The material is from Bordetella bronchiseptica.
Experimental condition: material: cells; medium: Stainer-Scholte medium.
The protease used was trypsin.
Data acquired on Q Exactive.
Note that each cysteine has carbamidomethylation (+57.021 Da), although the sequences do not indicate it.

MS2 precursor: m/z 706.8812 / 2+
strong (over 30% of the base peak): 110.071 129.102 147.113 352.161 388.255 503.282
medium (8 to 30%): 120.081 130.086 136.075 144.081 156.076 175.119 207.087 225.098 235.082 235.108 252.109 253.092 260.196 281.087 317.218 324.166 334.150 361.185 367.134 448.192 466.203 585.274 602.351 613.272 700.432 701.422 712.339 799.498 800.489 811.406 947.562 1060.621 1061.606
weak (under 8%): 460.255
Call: VDHNFVVVN[+0.9840]AGLK
ID confidence: 0.99
Alternatives: none
Modified residues: deamidation on N9
Formula: C64H101N17O19
Matched intensity: 84%
Protein: 30S ribosomal protein S1 (rpsA, A0ABR4RBB5)
Species: Bordetella bronchiseptica
Measured neutral mass: 1411.748 Da
Annotated peaks: 147.113 = y1; 260.196 = y2; 317.218 = y3; 388.255 = y4; 503.282 = y5; 602.351 = y6; 701.422 = y7; 800.489 = y8; 947.562 = y9; 1061.606 = y10; 352.161 = b3; 466.203 = b4; 613.272 = b5; 712.339 = b6; 811.406 = b7; 129.102 = y1-H2O; 130.086 = y1-NH3; 334.150 = b3-H2O; 448.192 = b4-H2O; 324.166 = a3; 585.274 = a5; 225.098 = DH-CO internal; 252.109 = HN internal; 253.092 = DH internal; 361.185 = NFV internal; 367.134 = DHN internal; 460.255 = NFVV internal; 110.071 = H immonium; 120.081 = F immonium